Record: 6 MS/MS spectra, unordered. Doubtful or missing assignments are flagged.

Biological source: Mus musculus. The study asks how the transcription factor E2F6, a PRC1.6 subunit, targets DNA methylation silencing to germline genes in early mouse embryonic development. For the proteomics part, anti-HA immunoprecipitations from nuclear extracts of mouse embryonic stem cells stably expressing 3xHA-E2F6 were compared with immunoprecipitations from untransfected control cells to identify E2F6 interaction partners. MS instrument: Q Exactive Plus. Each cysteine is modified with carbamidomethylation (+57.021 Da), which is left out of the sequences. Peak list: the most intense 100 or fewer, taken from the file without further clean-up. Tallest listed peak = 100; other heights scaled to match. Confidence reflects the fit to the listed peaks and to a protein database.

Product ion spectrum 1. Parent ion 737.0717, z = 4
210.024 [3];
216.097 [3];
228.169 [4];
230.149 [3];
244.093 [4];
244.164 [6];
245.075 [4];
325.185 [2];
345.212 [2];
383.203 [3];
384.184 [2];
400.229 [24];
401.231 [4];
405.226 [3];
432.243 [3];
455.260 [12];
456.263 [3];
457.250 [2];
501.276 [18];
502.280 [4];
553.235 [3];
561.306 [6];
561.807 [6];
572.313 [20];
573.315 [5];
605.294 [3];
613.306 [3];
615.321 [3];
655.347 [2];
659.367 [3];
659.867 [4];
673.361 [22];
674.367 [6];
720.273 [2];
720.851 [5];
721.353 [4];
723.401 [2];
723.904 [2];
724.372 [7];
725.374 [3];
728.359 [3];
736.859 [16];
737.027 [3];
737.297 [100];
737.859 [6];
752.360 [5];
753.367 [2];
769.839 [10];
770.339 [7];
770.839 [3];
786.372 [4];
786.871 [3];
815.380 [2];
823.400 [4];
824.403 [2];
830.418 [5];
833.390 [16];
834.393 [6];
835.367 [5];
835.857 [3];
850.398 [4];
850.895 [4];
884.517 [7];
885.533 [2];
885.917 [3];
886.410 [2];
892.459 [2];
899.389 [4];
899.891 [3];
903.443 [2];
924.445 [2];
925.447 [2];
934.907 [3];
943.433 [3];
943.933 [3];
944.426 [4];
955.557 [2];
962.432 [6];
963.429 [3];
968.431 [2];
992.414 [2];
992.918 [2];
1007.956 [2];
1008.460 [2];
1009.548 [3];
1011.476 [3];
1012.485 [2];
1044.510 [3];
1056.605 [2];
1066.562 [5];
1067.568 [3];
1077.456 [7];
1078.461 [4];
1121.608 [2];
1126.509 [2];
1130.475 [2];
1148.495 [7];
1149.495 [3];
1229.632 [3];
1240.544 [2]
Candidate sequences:
1) VKSGT[Phospho]PPRPGS[Phospho]VTNMQADECTATPQR - weak
2) VKS[Phospho]GTPPRPGS[Phospho]VTNMQADECTATPQR - weak
Same sequence; the site is what is uncertain.
From protein: Serine/arginine repetitive matrix protein 2 (Srrm2, Q8BTI8)
Fragment matches for the leading candidate:
| m/z | ion |
|---|---|
| 216.097 | internal TN |
| 228.169 | b2 |
| 245.075 | internal DE |
| 325.185 | b7-H3PO4^2 |
| 383.203 | y3-NH3 |
| 400.229 | y3 |
| 401.231 | y3 iso1 |
| 455.260 | b5-H3PO4 |
| 456.263 | b5-H3PO4 iso1 |
| 501.276 | y4 |
| 502.280 | y4 iso1 |
| 553.235 | b5 |
| 572.313 | y5 |
| 573.315 | y5 iso1 |
| 613.306 | b12-H3PO4^2 |
| 655.347 | y6-H2O |
| 673.361 | y6 |
| 674.367 | y6 iso1 |
| 720.851 | b14-H3PO4^2 |
| 721.353 | b14-H3PO4^2 iso1 |
| 769.839 | b14^2 |
| 770.339 | b14^2 iso1 |
| 770.839 | b14^2 iso2 |
| 786.372 | b15-H3PO4^2 |
| 786.871 | b15-H3PO4^2 iso1 |
| 815.380 | y7-H2O |
| 833.390 | y7 |
| 834.393 | y7 iso1 |
| 850.398 | b16-H3PO4^2 |
| 850.895 | b16-H3PO4^2 iso1 |
| 885.917 | b17-H3PO4^2 |
| 886.410 | b17-H3PO4^2 iso1 |
| 899.389 | b16^2 |
| 899.891 | b16^2 iso1 |
| 903.443 | b8 |
| 934.907 | b17^2 |
| 943.433 | b18-H3PO4^2 |
| 943.933 | b18-H3PO4^2 iso1 |
| 944.426 | y8-H2O |
| 962.432 | y8 |
| 963.429 | y8 iso1 |
| 992.414 | b18^2 |
| 992.918 | b18^2 iso1 |
| 1007.956 | b19-H3PO4^2 |
| 1008.460 | b19-H3PO4^2 iso1 |
| 1077.456 | y9 |
| 1078.461 | y9 iso1 |
| 1130.475 | y10-H2O |
| 1148.495 | y10 |
| 1149.495 | y10 iso1 |

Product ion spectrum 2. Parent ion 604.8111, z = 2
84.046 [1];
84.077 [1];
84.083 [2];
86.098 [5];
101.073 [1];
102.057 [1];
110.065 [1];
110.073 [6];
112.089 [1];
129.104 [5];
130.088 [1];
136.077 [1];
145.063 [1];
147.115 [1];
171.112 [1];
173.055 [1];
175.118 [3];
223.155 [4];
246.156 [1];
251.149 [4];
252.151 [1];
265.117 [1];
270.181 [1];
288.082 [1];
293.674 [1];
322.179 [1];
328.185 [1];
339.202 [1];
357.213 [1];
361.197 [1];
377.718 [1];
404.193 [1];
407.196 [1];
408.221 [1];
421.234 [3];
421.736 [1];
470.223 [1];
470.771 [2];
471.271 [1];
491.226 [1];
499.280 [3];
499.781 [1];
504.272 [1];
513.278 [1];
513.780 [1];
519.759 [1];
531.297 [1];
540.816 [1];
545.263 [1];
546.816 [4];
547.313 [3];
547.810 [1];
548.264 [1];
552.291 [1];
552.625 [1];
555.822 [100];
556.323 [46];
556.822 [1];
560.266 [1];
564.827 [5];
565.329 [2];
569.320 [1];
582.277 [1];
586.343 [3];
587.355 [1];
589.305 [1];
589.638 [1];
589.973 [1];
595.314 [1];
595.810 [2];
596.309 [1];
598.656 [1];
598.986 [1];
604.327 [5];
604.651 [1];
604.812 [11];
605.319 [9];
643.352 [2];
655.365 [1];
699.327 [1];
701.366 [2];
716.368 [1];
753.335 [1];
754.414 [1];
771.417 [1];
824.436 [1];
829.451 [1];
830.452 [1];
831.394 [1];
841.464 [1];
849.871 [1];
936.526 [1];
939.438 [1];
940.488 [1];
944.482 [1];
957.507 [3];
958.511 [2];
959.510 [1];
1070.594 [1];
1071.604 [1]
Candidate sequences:
1) LGVSVS[Phospho]PSRAR - very strong
From protein: Zinc finger CCCH domain-containing protein 18 (Zc3h18, Q0P678) | Order not shown by the fragments: P7-R9
Fragment matches:
| m/z | ion |
|---|---|
| 112.089 | immonium R-NH3 |
| 171.112 | b2 |
| 175.118 | y1 |
| 246.156 | y2 |
| 270.181 | b3 |
| 293.674 | y5^2 |
| 328.185 | y6-H3PO4^2 |
| 339.202 | b4-H2O |
| 357.213 | b4 |
| 377.718 | y7-H3PO4^2 |
| 421.234 | y8-H3PO4^2 |
| 421.736 | y8-H3PO4^2 iso1 |
| 470.223 | y8^2 |
| 470.771 | y9-H3PO4^2 |
| 471.271 | y4-H2O |
| 499.280 | y10-H3PO4^2 |
| 499.781 | y10-H3PO4^2 iso1 |
| 519.759 | y9^2 |
| 548.264 | y10^2 |
| 555.822 | precursor-H3PO4^2 |
| 556.323 | precursor-H3PO4^2 iso1 |
| 556.822 | precursor-H3PO4^2 iso2 |
| 586.343 | y5 |
| 587.355 | y5 iso1 |
| 604.812 | precursor^2 |
| 605.319 | precursor^2 iso1 |
| 655.365 | y6-H3PO4 |
| 753.335 | y6 |
| 841.464 | y8-H3PO4 |
| 936.526 | b10-H3PO4 |
| 939.438 | y8 |

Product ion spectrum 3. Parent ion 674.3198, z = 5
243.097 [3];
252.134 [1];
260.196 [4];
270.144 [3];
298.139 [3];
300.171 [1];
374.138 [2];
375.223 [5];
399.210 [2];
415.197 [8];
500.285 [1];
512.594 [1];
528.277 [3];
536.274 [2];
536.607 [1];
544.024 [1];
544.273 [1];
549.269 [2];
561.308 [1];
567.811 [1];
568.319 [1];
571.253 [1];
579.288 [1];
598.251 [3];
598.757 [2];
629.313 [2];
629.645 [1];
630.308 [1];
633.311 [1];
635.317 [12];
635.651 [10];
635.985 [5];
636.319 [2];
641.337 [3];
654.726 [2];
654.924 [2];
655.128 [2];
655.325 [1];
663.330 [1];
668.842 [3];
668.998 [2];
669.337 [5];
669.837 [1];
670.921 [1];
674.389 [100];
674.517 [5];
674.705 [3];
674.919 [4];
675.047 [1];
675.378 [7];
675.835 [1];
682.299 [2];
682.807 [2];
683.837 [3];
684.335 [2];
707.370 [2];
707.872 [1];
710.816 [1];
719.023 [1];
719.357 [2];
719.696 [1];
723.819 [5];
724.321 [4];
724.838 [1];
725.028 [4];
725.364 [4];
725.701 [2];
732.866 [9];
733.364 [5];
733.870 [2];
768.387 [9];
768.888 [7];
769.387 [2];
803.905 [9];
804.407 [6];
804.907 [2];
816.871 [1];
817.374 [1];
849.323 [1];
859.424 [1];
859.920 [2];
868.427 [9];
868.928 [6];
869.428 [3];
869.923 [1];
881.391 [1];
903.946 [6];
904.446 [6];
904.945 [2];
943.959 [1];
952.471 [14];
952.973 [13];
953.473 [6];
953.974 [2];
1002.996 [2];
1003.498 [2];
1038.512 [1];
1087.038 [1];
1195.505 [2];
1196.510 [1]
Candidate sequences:
1) [Acetyl]-AEMKS[Phospho]PTKAEPATPAEAAQSDRHSLLEHSR - strong
From protein: Myb-binding protein 1A (Mybbp1a, Q7TPV4) | Order not shown by the fragments: A1-E2, K4-E10, S20-D21, R22-L25, L26-E27, H28-R30
Fragment matches:
| m/z | ion |
|---|---|
| 243.097 | b2 |
| 252.134 | internal PAT-H2O |
| 270.144 | internal PAT |
| 298.139 | internal AEP |
| 374.138 | b3 |
| 399.210 | y3 |
| 512.594 | y13^3 |
| 536.274 | y14^3 |
| 536.607 | y14^3 iso1 |
| 549.269 | b10-H3PO4^2 |
| 567.811 | y9^2 |
| 568.319 | y9^2 iso1 |
| 571.253 | b5-H3PO4 |
| 579.288 | y15^3 |
| 598.251 | b10^2 |
| 598.757 | b10^2 iso1 |
| 633.311 | b12-H3PO4^2 |
| 635.317 | y17^3 |
| 635.651 | y17^3 iso1 |
| 635.985 | y17^3 iso2 |
| 636.319 | y17^3 iso3 |
| 641.337 | y5 |
| 654.726 | precursor-H3PO4^5 |
| 654.924 | precursor-H3PO4^5 iso1 |
| 655.128 | precursor-H3PO4^5 iso2 |
| 655.325 | precursor-H3PO4^5 iso3 |
| 668.842 | y11^2 |
| 668.998 | y18^3 |
| 669.337 | y11^2 iso1 |
| 669.837 | y11^2 iso2 |
| 670.921 | precursor-NH3^5 |
| 682.299 | b12^2 |
| 682.807 | b12^2 iso1 |
| 683.837 | b13-H3PO4^2 |
| 684.335 | b13-H3PO4^2 iso1 |
| 723.819 | b13-H2O^2 |
| 724.321 | b13-H2O^2 iso1 |
| 725.028 | y20^3 |
| 725.364 | y20^3 iso1 |
| 725.701 | y20^3 iso2 |
| 732.866 | y12^2 |
| 733.364 | y12^2 iso1 |
| 733.870 | y12^2 iso2 |
| 768.387 | y13^2 |
| 768.888 | y13^2 iso1 |
| 769.387 | y13^2 iso2 |
| 803.905 | y14^2 |
| 804.407 | y14^2 iso1 |
| 804.907 | y14^2 iso2 |
| 816.871 | b15^2 |
| 817.374 | b15^2 iso1 |
| 849.323 | b7-H2O |
| 859.424 | y15-H2O^2 |
| 859.920 | y15-NH3^2 |
| 868.427 | y15^2 |
| 868.928 | y15^2 iso1 |
| 869.428 | y15^2 iso2 |
| 869.923 | y15^2 iso3 |
| 881.391 | b16^2 |
| 903.946 | y16^2 |
| 904.446 | y16^2 iso1 |
| 904.945 | y16^2 iso2 |
| 943.959 | y17-NH3^2 |
| 952.471 | y17^2 |
| 952.973 | y17^2 iso1 |
| 953.473 | y17^2 iso2 |
| 953.974 | y17^2 iso3 |
| 1002.996 | y18^2 |
| 1003.498 | y18^2 iso1 |
| 1038.512 | y19^2 |
| 1087.038 | y20^2 |
| 1195.505 | b10 |
| 1196.510 | b10 iso1 |

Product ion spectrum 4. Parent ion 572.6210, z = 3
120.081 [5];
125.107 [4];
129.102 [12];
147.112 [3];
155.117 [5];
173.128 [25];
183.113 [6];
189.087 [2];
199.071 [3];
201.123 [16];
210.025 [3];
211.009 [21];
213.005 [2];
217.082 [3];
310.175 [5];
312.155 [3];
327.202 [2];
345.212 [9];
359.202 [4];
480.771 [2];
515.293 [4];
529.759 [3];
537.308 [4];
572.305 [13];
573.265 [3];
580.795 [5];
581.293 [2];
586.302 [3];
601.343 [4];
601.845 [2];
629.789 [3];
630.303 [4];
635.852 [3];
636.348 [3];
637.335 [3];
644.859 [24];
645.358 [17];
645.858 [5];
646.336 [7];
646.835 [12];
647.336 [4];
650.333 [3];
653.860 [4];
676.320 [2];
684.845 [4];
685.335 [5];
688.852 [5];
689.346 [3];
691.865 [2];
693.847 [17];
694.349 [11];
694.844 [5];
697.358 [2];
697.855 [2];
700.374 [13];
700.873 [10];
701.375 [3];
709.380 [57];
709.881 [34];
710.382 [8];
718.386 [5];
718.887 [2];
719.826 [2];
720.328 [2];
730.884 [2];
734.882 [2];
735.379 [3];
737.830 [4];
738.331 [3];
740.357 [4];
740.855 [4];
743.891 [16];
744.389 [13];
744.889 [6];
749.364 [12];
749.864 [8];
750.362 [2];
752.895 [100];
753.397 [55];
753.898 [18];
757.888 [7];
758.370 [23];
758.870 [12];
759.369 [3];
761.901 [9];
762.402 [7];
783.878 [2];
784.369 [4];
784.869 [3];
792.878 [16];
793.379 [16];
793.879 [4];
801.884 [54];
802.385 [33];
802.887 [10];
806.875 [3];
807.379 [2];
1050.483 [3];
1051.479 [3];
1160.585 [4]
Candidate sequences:
1) LSESQLSFRRS[Phospho]PTK - strong
2) LSESQLS[Phospho]FRRSPTK - very weak
Same sequence; the site is what is uncertain.
From protein: RNA-binding protein 14 (Rbm14, Q8C2Q3) | Order not shown by the fragments: S7-S11, P12-T13
Fragment matches for the leading candidate:
| m/z | ion |
|---|---|
| 120.081 | immonium F |
| 129.102 | y1-H2O |
| 147.112 | y1 |
| 173.128 | a2 |
| 183.113 | b2-H2O |
| 189.087 | internal SE-CO |
| 199.071 | internal SE-H2O |
| 201.123 | b2 |
| 217.082 | internal SE |
| 312.155 | b3-H2O |
| 327.202 | y3-H2O |
| 345.212 | y3 |
| 480.771 | y8-H3PO4^2 |
| 529.759 | y8^2 |
| 537.308 | y9-H3PO4^2 |
| 586.302 | y9^2 |
| 601.343 | y10-H3PO4^2 |
| 601.845 | y10-H3PO4^2 iso1 |
| 637.335 | b11-H3PO4^2 |
| 644.859 | y11-H3PO4^2 |
| 645.358 | y11-H3PO4^2 iso1 |
| 645.858 | y11-H3PO4^2 iso2 |
| 650.333 | y10^2 |
| 684.845 | y11-H2O^2 |
| 685.335 | y11-NH3^2 |
| 693.847 | y11^2 |
| 694.349 | y11^2 iso1 |
| 694.844 | y11^2 iso2 |
| 709.380 | y12-H3PO4^2 |
| 709.881 | y12-H3PO4^2 iso1 |
| 710.382 | y12-H3PO4^2 iso2 |
| 749.364 | y12-H2O^2 |
| 749.864 | y12-H2O^2 iso1 |
| 750.362 | y12-H2O^2 iso2 |
| 752.895 | y13-H3PO4^2 |
| 753.397 | y13-H3PO4^2 iso1 |
| 753.898 | y13-H3PO4^2 iso2 |
| 758.370 | y12^2 |
| 758.870 | y12^2 iso1 |
| 759.369 | y12^2 iso2 |
| 792.878 | y13-H2O^2 |
| 793.379 | y13-H2O^2 iso1 |
| 793.879 | y13-H2O^2 iso2 |
| 801.884 | y13^2 |
| 802.385 | y13^2 iso1 |
| 802.887 | y13^2 iso2 |

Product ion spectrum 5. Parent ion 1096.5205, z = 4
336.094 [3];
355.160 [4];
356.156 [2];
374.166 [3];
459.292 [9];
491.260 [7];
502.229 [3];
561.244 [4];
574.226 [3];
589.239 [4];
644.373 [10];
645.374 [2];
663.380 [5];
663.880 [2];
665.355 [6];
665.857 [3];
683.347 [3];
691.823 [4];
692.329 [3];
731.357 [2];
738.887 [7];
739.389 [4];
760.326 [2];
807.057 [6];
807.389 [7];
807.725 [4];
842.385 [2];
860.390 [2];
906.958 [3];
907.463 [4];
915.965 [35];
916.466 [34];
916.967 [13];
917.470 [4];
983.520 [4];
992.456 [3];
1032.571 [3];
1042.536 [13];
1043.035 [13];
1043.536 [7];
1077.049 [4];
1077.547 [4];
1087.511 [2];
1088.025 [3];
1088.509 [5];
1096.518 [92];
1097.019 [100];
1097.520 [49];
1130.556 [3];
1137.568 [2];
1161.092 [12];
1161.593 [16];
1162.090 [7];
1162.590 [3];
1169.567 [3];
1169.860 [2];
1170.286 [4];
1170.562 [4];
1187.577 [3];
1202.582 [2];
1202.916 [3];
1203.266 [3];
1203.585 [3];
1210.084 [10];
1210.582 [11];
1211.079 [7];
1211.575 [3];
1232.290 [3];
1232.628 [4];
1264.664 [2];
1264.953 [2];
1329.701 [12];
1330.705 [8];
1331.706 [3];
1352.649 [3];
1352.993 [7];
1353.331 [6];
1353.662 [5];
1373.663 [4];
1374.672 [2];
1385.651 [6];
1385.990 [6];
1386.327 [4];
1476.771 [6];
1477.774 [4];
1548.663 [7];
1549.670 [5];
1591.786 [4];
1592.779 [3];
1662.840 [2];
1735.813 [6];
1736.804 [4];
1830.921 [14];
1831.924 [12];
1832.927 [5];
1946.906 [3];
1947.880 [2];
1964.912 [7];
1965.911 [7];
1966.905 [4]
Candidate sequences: no reliable match

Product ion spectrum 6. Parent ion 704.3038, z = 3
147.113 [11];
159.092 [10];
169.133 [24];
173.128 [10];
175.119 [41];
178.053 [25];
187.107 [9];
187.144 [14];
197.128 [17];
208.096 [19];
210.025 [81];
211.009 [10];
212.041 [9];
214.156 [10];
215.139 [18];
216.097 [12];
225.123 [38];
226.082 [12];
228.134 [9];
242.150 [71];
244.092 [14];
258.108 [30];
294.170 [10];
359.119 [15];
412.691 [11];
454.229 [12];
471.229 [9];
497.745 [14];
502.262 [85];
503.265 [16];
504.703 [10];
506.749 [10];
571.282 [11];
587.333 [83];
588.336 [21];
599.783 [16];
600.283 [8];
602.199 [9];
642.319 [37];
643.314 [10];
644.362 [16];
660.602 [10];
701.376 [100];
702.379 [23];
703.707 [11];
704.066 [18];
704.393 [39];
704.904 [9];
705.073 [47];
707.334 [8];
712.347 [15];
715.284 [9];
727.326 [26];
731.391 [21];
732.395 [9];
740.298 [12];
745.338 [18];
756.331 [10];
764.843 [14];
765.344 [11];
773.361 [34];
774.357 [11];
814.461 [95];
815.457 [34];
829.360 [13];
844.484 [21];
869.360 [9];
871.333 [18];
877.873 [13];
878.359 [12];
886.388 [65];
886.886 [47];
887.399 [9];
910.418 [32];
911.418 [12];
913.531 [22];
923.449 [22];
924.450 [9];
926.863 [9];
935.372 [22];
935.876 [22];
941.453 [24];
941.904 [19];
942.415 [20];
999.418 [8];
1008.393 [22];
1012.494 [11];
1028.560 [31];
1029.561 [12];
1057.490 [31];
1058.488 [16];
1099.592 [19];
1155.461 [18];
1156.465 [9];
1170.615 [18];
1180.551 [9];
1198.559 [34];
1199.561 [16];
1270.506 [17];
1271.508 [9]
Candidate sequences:
1) LQNEDENIFHMAS[Phospho]PTER - very strong
From protein: BCLAF1 and THRAP3 family member 3 (Bclaf3, A2AG58) | Order not shown by the fragments: E4-D5, E6-I8, A12-S13, P14-E16
Fragment matches:
| m/z | ion |
|---|---|
| 175.119 | y1 |
| 214.156 | a2 |
| 225.123 | b2-NH3 |
| 242.150 | b2 |
| 359.119 | internal NED |
| 502.262 | y4 |
| 503.265 | y4 iso1 |
| 504.703 | y8^2 |
| 571.282 | y5-H3PO4 |
| 642.319 | y6-H3PO4 |
| 643.314 | y6-H3PO4 iso1 |
| 707.334 | y12-H3PO4^2 |
| 740.298 | y6 |
| 756.331 | y12^2 |
| 764.843 | y13-H3PO4^2 |
| 765.344 | y13-H3PO4^2 iso1 |
| 773.361 | y7-H3PO4 |
| 774.357 | y7-H3PO4 iso1 |
| 829.360 | y14-H3PO4^2 |
| 869.360 | y14-H2O^2 |
| 871.333 | y7 |
| 878.359 | y14^2 |
| 886.388 | y15-H3PO4^2 |
| 886.886 | y15-H3PO4^2 iso1 |
| 887.399 | y15-H3PO4^2 iso2 |
| 910.418 | y8-H3PO4 |
| 911.418 | y8-H3PO4 iso1 |
| 926.863 | y15-NH3^2 |
| 935.372 | y15^2 |
| 935.876 | y15^2 iso1 |
| 999.418 | y16^2 |
| 1008.393 | y8 |
| 1057.490 | y9-H3PO4 |
| 1058.488 | y9-H3PO4 iso1 |
| 1155.461 | y9 |
| 1156.465 | y9 iso1 |